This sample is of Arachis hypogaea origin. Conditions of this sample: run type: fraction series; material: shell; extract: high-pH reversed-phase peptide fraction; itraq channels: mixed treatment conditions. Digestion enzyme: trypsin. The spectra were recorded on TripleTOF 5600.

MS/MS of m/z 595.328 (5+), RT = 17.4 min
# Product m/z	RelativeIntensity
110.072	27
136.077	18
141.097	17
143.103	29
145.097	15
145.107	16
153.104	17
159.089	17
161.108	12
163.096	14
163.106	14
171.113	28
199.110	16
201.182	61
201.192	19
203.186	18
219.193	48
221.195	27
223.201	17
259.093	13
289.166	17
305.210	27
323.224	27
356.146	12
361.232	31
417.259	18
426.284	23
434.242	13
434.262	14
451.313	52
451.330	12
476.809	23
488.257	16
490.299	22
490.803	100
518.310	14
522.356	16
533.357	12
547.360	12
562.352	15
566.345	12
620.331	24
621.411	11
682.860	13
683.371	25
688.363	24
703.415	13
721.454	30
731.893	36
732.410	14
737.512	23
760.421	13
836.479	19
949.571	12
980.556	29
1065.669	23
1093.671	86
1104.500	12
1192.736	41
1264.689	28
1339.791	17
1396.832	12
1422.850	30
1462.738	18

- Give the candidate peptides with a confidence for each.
  [iTRAQ8plex]-K[iTRAQ8plex]NEIVFTAPTGEEINNRK[iTRAQ8plex]
Match probability: 99%

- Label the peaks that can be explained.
  y1 = 451.31 | y3 = 721.45 | y3++ = 361.23 | y9++ = 682.86 | b1 = 737.51 | b2++ = 426.28 | b3 = 980.56 | b3++ = 490.80 | b4 = 1093.67 | b4++ = 547.36 | b5 = 1192.74 | b6 = 1339.79 | b2-H2O++ = 417.26 | b7-H2O = 1422.85 | a4 = 1065.67 | cleaved tag = 305.21

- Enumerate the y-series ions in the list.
  y1, y3 and y9.

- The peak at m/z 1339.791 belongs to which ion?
  The peak at m/z 1339.791 is assigned to b6, which represents the first 6 residues (KNEIVF), charge 1+.

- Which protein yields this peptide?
  MBD domain-containing protein (Ahy_A01g001226, A0A445EME7), residues 39 to 56.

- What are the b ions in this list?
  b1, b2, b3, b4, b5 and b6.